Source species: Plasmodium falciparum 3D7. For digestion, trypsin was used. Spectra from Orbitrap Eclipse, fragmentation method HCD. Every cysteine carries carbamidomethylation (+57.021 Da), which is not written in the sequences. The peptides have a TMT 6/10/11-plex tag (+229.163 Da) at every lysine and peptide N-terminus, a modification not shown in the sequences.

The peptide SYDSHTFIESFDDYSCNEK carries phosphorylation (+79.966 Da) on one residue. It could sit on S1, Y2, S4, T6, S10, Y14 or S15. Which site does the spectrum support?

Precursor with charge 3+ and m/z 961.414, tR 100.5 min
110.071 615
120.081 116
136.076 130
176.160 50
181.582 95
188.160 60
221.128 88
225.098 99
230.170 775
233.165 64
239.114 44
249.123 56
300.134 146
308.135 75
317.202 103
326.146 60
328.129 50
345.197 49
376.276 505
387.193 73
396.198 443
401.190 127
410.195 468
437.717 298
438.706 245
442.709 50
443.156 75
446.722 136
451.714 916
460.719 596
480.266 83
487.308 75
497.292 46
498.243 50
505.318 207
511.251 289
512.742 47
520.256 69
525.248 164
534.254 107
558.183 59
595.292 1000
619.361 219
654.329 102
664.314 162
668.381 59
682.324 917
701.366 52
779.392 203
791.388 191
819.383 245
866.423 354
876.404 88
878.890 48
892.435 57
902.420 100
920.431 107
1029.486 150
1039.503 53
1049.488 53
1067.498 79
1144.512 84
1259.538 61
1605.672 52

S10 bears the modification, and the peptide is SYDSHTFIES(ph)FDDYSCNEK. The signal assigned to b6(2+) at 460.719, b7(2+) at 534.254 and b6 at 920.431 is compatible with S10 and not with T6. The ion evidence from y6 at 1029.486, y7 at 1144.512 and y8 at 1259.538 matches a modified S10 and not a modification on Y14. The fragment evidence, y5 at 866.423, y6 at 1029.486 and y7 at 1144.512, agrees with S10 but not with S15.

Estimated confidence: high
What each peak is: 595.292 (b3); 682.324 (b4); 451.714 (b6-H2O(2+)); 230.170 (intact tag); 110.071 (H immonium); 460.719 (b6(2+)); 376.276 (y1); 410.195 (b5(2+)); 866.423 (y5); 819.383 (b5); 619.361 (y3); 505.318 (y2); 779.392 (y4); 791.388 (a5); 525.248 (b7-H2O(2+)); 664.314 (b4-H2O); 1029.486 (y6); 136.076 (Y immonium); 401.190 (b5-H2O(2+)); 120.081 (F immonium); 920.431 (b6); 534.254 (b7(2+)); 317.202 (b1); 654.329 (a4); 902.420 (b6-H2O); 225.098 (int(SH)); 221.128 (int(TF-CO)); 1144.512 (y7); 480.266 (b2); 1067.498 (b7); 487.308 (y2-H2O); 308.135 (int(SHT-H2O)); 1259.538 (y8); 326.146 (int(SHT)); 892.435 (a6); 249.123 (int(TF)); 1039.503 (a7); 1049.488 (b7-H2O); 1605.672 (b11-H2O); 239.114 (int(HT))